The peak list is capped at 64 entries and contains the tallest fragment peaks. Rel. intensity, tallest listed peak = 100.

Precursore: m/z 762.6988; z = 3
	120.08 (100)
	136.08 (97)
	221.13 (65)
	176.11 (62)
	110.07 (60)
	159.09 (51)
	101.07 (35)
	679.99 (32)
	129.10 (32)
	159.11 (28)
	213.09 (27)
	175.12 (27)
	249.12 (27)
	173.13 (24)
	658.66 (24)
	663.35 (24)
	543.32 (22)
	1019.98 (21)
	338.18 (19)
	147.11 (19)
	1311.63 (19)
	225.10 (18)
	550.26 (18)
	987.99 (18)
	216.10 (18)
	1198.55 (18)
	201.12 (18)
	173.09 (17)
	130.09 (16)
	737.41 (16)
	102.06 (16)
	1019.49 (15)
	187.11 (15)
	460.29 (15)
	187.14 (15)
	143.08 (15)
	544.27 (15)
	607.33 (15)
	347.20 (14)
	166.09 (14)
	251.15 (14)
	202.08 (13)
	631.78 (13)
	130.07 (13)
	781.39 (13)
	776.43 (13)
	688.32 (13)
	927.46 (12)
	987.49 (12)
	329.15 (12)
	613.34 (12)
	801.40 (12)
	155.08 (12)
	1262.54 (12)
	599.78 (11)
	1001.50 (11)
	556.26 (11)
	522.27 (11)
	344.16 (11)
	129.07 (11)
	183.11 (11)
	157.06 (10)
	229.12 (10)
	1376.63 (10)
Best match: FTPDLSHLLSGSDDGHM(+15.99)IATR (90%)
Calculated monoisotopic mass: 2285.0746 Da | Mass error: -0.0 ppm | Intensity explained: 44% | Bonds covered: 8 of 20 | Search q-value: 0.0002 | Neutral mass: 2285.075 Da | Order taken from the database: F1-T2, P3-L8, S10-D14, G15-H16, A19-T20
Identified fragments: 110.07 (immonium H), 120.08 (immonium F), 175.12 (y(1)), 221.13 (a(2)), 249.12 (b(2)), 338.18 (int(LSH)), 347.20 (y(3)), 460.29 (y(4)), 543.32 (y(5)-CH4SO), 550.26 (int(PDLSH)), 599.78 (y(12)-CH4SO²⁺), 607.33 (y(5)), 631.78 (y(12)²⁺), 663.35 (int(PDLSHL)), 679.99 (y(19)³⁺), 688.32 (y(13)²⁺), 737.41 (y(7)-CH4SO), 801.40 (y(7)), 987.49 (y(19)-CH4SO²⁺), 987.99 (y(19)-CH4SO²⁺ 13C), 1019.49 (y(19)²⁺), 1019.98 (y(19)²⁺ 13C), 1198.55 (y(12)-CH4SO), 1262.54 (y(12)), 1311.63 (y(13)-CH4SO)

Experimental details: Source organism: Drosophila melanogaster. Protease: trypsin. MS2 spectra: HCD, acquired on Q Exactive.